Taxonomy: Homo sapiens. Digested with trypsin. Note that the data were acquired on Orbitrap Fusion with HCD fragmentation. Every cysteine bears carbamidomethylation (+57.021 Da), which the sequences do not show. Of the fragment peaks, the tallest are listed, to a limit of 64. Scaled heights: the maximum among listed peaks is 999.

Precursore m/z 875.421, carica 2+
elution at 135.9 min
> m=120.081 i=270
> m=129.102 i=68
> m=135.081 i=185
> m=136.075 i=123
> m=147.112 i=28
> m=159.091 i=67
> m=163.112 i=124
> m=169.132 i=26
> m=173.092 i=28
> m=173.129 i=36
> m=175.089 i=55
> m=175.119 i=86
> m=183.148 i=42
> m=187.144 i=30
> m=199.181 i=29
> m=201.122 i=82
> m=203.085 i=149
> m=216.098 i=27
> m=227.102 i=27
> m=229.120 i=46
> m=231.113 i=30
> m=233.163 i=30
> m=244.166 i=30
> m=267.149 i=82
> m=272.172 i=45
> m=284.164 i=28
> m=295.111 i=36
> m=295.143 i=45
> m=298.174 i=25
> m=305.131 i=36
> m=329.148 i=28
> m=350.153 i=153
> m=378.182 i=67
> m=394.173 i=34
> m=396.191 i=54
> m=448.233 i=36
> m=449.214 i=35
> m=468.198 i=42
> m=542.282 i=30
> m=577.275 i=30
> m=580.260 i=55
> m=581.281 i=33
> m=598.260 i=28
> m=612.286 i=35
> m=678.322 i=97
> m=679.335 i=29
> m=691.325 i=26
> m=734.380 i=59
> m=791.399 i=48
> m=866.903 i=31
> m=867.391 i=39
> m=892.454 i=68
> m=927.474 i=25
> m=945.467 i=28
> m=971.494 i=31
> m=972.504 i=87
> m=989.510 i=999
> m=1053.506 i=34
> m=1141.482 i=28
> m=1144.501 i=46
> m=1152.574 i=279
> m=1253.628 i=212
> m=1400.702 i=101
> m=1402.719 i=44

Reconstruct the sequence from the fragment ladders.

With a charge of 2+, the precursor at m/z 875.421 amounts to 1748.827 Da as a neutral molecule.

y series read C-terminus first; origin at water plus a proton (19.018):
y1 175.119: +156.101 = R
y3 448.233: +273.114 = a gap, perhaps C(+57.02) + L/I, or S + W
y4 577.275: +129.042 = E
y5 678.322: +101.047 = T
y6 791.399: +113.077 = L/I
y7 892.454: +101.055 = T
y8 989.510: +97.056 = P
y9 1152.574: +163.064 = Y
y10 1253.628: +101.054 = T
Taking the last y ion from MH+ leaves 496.21 = a stretch of undetermined residues

b series, N-terminal residue first, counted from a proton (1.007):
b2 203.085: +202.078 = a gap, perhaps A + M, or D + S, or T + T
b3 350.153: +147.068 = F

Between the cleavages of b 350.153 and y 1253.628, by the precursor mass: 147.06 = F

The steps fix <202.078>FFTYPTLTE<273.114>R, where a mass stands for residues that they leave open. Each L may be isoleucine.

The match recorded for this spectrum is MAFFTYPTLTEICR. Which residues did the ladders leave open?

202.078 Da is MA, whose residues add up to 202.078.
273.114 Da is IC[Carbamidomethyl], whose residues add up to 273.115.
Calculated mass 1748.827 Da; observed 1748.827 Da.

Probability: 0.99
Assigned peaks:
imm F	120.081
imm Y	136.075
a2	175.089
y1	175.119
b2	203.085
int. FF-CO	267.149
int. FF	295.143
b3	350.153
int. FFT-H2O	378.182
int. FFT	396.191
y3	448.233
int. PTLTE	542.282
y4	577.275
b5-H2O	580.260
y5	678.322
y6	791.399
prec-NH3++	866.903
y7	892.454
y8-H2O	971.494
y8	989.510
y9	1152.574
y10	1253.628